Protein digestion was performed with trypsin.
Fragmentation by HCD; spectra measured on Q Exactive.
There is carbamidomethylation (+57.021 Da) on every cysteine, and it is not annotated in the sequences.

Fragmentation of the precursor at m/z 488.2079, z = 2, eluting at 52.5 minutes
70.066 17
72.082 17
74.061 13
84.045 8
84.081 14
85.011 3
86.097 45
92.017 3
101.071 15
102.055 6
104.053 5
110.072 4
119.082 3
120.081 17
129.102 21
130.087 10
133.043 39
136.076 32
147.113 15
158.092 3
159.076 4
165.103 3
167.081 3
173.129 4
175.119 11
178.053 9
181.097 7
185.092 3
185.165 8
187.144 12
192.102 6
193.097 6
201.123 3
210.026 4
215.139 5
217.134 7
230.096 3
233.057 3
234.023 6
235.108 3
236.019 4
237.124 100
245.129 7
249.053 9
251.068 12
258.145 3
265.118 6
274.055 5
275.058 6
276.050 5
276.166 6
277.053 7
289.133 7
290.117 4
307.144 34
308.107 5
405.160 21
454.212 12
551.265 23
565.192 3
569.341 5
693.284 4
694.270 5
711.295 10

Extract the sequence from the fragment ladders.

The precursor is at m/z 488.2079, its charge is 2+, and its neutral mass is 974.401 Da.

y series, C-terminal end first, starting from the mass of water plus a proton (19.018):
y1 147.113: +128.095 = K
y2 307.144: +160.031 = C(+57.02)
y3 454.212: +147.068 = F
y4 551.265: +97.053 = P
y5 711.295: +160.030 = C(+57.02)
Mass difference, last y ion to MH+: 264.11 = a gap consistent with T + Y

From these steps alone: [gap 264.11]CPFCK.

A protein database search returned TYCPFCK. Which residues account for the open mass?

264.11: TY, 264.111 by calculation
Its calculated mass is 974.399 Da, and the precursor gives 974.401.

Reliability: 0.99
Peaks accounted for: 147.113 [y1 +K]; 307.144 [y2 +C]; 454.212 [y3 +F]; 551.265 [y4 +P]; 711.295 [y5 +C]; 265.118 [b2 +TY]; 129.102 [y1-H2O]; 130.087 [y1-NH3]; 289.133 [y2-H2O]; 290.117 [y2-NH3]; 694.270 [y5-NH3]; 74.061 [a1]; 237.124 [a2]; 217.134 [internal PF-CO]; 245.129 [internal PF]; 308.107 [internal FC]; 405.160 [internal CPF]; 565.192 [internal CPFC]; 70.066 [imm(P)]; 84.081 [imm(K-NH3)]; 120.081 [imm(F)]; 133.043 [imm(C(cam))]; 136.076 [imm(Y)]